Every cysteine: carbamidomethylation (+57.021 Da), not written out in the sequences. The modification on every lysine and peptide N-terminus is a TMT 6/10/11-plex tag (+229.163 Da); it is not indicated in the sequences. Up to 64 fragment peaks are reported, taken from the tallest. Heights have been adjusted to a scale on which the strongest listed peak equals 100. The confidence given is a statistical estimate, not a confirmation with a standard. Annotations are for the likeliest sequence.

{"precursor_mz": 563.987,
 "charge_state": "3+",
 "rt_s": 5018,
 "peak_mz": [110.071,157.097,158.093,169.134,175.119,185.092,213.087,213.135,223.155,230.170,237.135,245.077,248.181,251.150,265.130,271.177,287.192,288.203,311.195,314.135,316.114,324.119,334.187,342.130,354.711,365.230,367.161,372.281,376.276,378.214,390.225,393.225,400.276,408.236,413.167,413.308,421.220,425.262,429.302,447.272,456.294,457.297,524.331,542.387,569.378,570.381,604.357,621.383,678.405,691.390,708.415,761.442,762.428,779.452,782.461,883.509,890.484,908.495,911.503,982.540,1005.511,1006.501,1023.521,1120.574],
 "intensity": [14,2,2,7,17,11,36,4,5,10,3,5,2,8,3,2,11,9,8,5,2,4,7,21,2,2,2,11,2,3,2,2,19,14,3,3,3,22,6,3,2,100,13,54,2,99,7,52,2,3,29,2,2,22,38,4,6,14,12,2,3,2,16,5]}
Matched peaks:
- y1, 175.119
- y2, 288.203
- y3, 425.262
- y3²⁺, 213.135
- y4, 524.331
- y5, 621.383
- y5²⁺, 311.195
- y6, 708.415
- y6²⁺, 354.711
- y7, 779.452
- y7²⁺, 390.225
- y8, 908.495
- y9, 1023.521
- y10, 1120.574
- b1, 287.192
- b2, 400.276
- b3, 457.297
- b4, 570.381
- b6, 782.461
- b7, 911.503
- b8, 982.540
- y1-NH3, 158.093
- y2-NH3, 271.177
- y3-NH3, 408.236
- y5-NH3, 604.357
- y6-NH3, 691.390
- y7-H2O, 761.442
- y7-NH3, 762.428
- y8-H2O, 890.484
- y9-H2O, 1005.511
- y9-NH3, 1006.501
- a2, 372.281
- a3, 429.302
- a4, 542.387
- a7, 883.509
- int SP-CO, 157.097
- int SP, 185.092
- int PD, 213.087
- int HL-CO, 223.155
- int VH, 237.135
- int DE, 245.077
- int HL, 251.150
- int DEA, 316.114
- int PDE-H2O, 324.119
- int PVH, 334.187
- int PDE, 342.130
- int PDEA, 413.167
- int SPVH, 421.220
- int PVHL, 447.272
- immonium H, 110.071
- cleaved tag, 230.170
Top hit: GLGLPDEASPVHLR (99%)
Modifications: only the fixed ones
Elemental formula: C72[13C]4H125N20[15N]O22
Calculated mass: 1688.9413 Da
Matched intensity: 95%
Backbone bonds with an ion: 13 of 13
Species: Mus musculus
Neutral mass: 1688.939 Da
Stretches of unproven order: none

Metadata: The sample under study is from Mus musculus. Sample conditions: strain: C57BL/6J background; material: hippocampus; time: postnatal day 20; extract: total proteome (phospho-enrichment flow-through), high-pH reversed-phase fraction; tmt mix: 5 control and 5 Ndr1/2 double knockout hippocampi; fraction: high-pH fraction 4. Proteolytic enzyme: trypsin. Fragmentation by HCD; spectra measured on Orbitrap Eclipse.